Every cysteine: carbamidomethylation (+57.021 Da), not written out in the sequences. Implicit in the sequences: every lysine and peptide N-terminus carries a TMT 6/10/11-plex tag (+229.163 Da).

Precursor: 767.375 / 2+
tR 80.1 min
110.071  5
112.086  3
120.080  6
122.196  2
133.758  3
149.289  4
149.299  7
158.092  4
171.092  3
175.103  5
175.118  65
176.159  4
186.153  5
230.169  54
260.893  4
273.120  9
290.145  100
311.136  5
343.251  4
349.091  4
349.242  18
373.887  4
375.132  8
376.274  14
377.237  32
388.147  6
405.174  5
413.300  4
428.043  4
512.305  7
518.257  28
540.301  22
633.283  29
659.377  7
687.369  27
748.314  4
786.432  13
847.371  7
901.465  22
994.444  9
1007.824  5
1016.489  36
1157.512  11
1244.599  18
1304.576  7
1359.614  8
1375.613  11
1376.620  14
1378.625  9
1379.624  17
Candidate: FYFVDDIDDR 99%
Chemical formula: C68[13C]4H101N14[15N]O22
Calculated mass: 1532.7350 Da
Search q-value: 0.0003
Precursor neutral mass: 1532.735 Da
Cleavage: one end was not made by the enzyme
Identified fragments: immonium R-NH3 112.086; immonium F 120.080; y1-NH3 158.092; y1 175.118; tag ion 230.169; y2-NH3 273.120; y2 290.145; internal YF 311.136; a1 349.242; b1 377.237; y3-NH3 388.147; y3 405.174; a2 512.305; y4 518.257; b2 540.301; y5 633.283; a3 659.377; b3 687.369; y6 748.314; b4 786.432; y7 847.371; b5 901.465; y8 994.444; b6 1016.489; y9 1157.512; b8 1244.599; b9 1359.614

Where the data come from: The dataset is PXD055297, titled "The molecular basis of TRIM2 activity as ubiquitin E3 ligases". The study's record names Homo sapiens and Mus musculus. Sample conditions: method: TMT isobaric labelling, high pH reversed-phase fractionation, nanoLC-MS/MS DDA; fraction: fraction 11. Enzyme: trypsin. The fragments were produced by HCD.